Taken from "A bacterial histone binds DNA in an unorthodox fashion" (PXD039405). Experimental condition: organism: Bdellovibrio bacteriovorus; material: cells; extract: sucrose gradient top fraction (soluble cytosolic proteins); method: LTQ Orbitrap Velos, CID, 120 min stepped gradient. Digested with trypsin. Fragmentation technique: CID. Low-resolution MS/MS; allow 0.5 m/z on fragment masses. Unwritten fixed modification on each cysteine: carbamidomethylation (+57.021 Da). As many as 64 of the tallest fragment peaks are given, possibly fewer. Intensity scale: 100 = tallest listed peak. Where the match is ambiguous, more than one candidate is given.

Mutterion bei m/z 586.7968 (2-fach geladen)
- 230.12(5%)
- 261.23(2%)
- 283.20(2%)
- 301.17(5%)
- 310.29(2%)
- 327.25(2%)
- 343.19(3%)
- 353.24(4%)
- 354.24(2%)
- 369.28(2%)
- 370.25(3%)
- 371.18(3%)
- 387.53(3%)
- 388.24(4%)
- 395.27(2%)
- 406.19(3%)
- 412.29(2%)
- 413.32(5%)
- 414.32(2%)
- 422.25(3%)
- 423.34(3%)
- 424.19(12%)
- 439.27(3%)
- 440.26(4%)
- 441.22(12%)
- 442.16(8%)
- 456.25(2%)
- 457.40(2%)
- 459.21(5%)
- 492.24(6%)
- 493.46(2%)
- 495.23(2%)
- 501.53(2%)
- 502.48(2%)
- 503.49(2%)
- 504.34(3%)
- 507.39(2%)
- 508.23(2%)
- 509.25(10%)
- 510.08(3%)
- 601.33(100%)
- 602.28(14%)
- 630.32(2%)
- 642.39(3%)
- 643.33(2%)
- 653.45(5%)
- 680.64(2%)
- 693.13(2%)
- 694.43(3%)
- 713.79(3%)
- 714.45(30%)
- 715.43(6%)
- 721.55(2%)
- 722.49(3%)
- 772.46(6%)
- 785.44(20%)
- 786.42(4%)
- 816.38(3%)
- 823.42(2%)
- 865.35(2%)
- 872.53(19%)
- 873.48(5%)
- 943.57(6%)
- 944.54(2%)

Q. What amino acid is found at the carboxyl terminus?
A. Lysine, i.e. K.

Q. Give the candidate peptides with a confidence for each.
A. {"DNASALPGSVGGK": "99%"}

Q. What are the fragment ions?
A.
y(3): 261.23
y(6): 504.34
y(7): 601.33
y(8): 714.45
y(9): 785.44
y(10): 872.53
y(11): 943.57
b(2): 230.12
b(3): 301.17
b(4): 388.24
b(5): 459.21
y(4)-NH3: 343.19
b(4)-H2O: 370.25
b(5)-H2O: 441.22
y(7) M+1: 602.28
y(8) M+1: 715.43
y(9) M+1: 786.42
y(10) M+1: 873.48
y(11) M+1: 944.54

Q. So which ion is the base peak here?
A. Ion: y(7). m/z: 601.33. Corresponds to the last 7 residues (PGSVGGK), charge 1+.

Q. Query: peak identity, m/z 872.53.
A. m/z 872.53: y(10), the last 10 residues (SALPGSVGGK), charge 1+.

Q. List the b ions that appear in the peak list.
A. b2, b3, b4 and b5.

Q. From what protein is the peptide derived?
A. UVB-resistance protein (B9G79_06835, A0A1Z3N779, Bdellovibrio bacteriovorus), residues 494 to 506.